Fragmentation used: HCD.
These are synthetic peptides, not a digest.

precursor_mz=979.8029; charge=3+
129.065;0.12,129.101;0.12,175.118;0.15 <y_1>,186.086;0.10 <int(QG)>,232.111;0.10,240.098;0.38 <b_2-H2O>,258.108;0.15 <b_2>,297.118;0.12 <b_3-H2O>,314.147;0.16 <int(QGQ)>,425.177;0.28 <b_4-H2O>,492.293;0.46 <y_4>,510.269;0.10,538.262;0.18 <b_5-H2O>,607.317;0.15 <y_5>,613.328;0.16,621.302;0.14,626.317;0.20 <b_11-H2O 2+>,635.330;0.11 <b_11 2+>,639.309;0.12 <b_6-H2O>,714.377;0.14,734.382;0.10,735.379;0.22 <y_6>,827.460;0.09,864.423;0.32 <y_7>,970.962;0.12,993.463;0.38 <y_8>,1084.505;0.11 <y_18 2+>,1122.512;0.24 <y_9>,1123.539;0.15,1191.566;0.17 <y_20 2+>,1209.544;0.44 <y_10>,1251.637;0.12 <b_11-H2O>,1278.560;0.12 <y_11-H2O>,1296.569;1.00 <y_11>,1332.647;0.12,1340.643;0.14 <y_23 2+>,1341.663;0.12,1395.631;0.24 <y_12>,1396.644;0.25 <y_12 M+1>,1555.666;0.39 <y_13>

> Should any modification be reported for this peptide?
Yes, it bears carbamidomethylation on C13.

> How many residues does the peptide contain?
It has 25 residues.

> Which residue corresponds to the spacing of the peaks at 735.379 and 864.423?
Delta = 129.044; match: glutamate (E) (residue mass 129.043).

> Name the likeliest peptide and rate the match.
EQGQITLKENQIC(+57.02)VSSEEEQDGFIR 99%